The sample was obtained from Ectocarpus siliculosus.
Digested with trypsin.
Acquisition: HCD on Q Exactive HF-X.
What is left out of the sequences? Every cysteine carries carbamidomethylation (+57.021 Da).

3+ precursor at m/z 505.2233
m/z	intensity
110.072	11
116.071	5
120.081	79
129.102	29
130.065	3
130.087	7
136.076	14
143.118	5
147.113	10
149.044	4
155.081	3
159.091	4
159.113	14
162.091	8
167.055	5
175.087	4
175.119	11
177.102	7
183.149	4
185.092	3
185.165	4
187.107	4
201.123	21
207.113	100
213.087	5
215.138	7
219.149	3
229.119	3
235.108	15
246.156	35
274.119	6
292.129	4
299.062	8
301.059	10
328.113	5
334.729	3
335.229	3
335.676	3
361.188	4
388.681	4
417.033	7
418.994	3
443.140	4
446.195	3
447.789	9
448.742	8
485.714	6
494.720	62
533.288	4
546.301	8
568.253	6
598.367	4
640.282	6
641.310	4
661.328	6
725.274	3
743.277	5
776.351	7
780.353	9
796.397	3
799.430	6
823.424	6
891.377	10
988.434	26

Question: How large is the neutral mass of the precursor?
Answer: 1512.648 Da, found by subtracting 1.00728 from the m/z and multiplying the difference by 3.

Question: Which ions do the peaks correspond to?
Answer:
175.119	y(1)
246.156	y(2)
546.301	y(5)
661.328	y(6)
776.351	y(7)
388.681	y(7)^2
891.377	y(8)
446.195	y(8)^2
988.434	y(9)
494.720	y(9)^2
568.253	y(10)^2
640.282	y(12)^2
235.108	b(2)
485.714	y(9)-H2O^2
207.113	a(2)
185.092	int(PD-CO)
213.087	int(PD)
274.119	int(FSG-H2O)
292.129	int(FSG)
328.113	int(PDD)
443.140	int(PDDD)
120.081	Imm-F

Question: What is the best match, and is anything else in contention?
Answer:
* SFSGFPDDDGKDAR - 98%

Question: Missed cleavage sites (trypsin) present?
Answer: 1: after K11.